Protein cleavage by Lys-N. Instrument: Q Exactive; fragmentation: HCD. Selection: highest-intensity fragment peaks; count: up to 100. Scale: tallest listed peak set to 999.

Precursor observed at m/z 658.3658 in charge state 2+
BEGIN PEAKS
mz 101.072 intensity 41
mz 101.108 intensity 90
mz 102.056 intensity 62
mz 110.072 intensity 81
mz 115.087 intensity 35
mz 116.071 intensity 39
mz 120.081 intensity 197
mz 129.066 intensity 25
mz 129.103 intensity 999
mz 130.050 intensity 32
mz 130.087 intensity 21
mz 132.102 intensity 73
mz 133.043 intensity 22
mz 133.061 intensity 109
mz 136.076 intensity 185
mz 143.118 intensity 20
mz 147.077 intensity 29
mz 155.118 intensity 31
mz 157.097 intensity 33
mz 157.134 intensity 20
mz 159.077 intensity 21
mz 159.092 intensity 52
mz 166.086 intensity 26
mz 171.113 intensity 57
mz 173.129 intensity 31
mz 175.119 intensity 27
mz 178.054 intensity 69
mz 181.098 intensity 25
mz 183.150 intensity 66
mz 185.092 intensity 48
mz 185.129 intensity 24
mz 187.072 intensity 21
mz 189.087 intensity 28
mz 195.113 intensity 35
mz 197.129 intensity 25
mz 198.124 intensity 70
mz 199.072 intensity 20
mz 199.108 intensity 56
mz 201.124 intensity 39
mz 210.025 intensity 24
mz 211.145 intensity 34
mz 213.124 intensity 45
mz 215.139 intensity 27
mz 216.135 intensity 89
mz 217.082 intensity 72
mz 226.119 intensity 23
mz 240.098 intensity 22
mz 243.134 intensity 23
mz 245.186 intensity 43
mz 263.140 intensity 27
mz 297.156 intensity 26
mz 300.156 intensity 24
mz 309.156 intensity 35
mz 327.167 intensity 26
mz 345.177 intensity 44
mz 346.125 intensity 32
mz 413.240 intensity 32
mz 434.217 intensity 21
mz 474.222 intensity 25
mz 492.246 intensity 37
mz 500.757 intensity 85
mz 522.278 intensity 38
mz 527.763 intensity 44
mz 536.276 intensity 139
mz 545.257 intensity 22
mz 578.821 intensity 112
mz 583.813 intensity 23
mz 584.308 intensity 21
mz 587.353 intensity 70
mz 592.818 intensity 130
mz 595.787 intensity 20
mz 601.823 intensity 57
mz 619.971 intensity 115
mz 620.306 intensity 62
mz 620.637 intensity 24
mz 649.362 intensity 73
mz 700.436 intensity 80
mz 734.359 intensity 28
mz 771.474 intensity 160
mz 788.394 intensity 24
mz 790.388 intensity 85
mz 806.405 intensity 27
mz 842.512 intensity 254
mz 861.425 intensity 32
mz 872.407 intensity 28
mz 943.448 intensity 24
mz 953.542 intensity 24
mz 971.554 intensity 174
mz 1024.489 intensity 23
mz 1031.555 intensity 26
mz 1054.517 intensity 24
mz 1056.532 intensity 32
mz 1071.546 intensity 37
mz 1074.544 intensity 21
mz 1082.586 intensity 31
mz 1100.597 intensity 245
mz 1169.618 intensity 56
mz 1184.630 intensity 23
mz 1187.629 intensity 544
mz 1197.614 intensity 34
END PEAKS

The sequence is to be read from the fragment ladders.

Since the precursor at m/z 658.3658 has charge 2+, its neutral mass is 1314.717 Da.

Beginning at water plus a proton (19.018), read the y ions from the C-terminus:
y1 132.102: +113.084 = L/I
y2 245.186: +113.084 = L/I
y(n) 587.353: +342.167 = a gap that fits R + W (order open)
y(n) 700.436: +113.083 = L/I
y(n) 771.474: +71.038 = A
y(n) 842.512: +71.038 = A
y(n) 971.554: +129.042 = E
y(n) 1100.597: +129.043 = E
y(n) 1187.629: +87.032 = S
From the final y ion to the whole peptide (MH+): 128.10 = K

Here is the b series, read from the N-terminus and starting from a proton (1.007):
b2 216.135: +215.128 = a gap that fits K + S (order open)
b3 345.177: +129.042 = E
b4 474.222: +129.045 = E
b5 545.257: +71.035 = A
b(n) 1071.546: +526.289 = residues left unassigned
b(n) 1184.630: +113.084 = L/I
End of the b ladder to MH+ - H2O: 113.08 = L/I

These steps get as far as KSEEAAL<gap 342.167>LL, leaving the gaps open. Each L may be isoleucine.

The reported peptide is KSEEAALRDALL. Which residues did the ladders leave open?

342.167: RDA, 342.165 by calculation
Peptide mass: 1314.714 Da (calculated).

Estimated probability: 99%
Labelled peaks: 101.108 (a1); 102.056 (immonium E); 132.102 (y1); 157.134 (int AL-CO); 159.077 (int DA-CO); 185.129 (int AL); 187.072 (int DA); 189.087 (int SE-CO); 198.124 (b2-H2O); 199.072 (int SE-H2O); 199.108 (b2-NH3); 216.135 (b2); 217.082 (int SE); 245.186 (y2); 300.156 (int DAL); 327.167 (b3-H2O); 345.177 (b3); 346.125 (int SEE); 413.240 (y4-H2O); 474.222 (b4); 492.246 (b9-NH3++); 500.757 (b9++); 527.763 (b10-NH3++); 536.276 (b10++); 545.257 (b5); 583.813 (b11-H2O++); 584.308 (b11-NH3++); 587.353 (y5); 592.818 (b11++); 649.362 (precursor-H2O++); 700.436 (y6); 771.474 (y7); 842.512 (y8); 953.542 (y9-H2O); 971.554 (y9); 1054.517 (b10-NH3); 1071.546 (b10); 1082.586 (y10-H2O); 1100.597 (y10); 1169.618 (y11-H2O); 1184.630 (b11); 1187.629 (y11)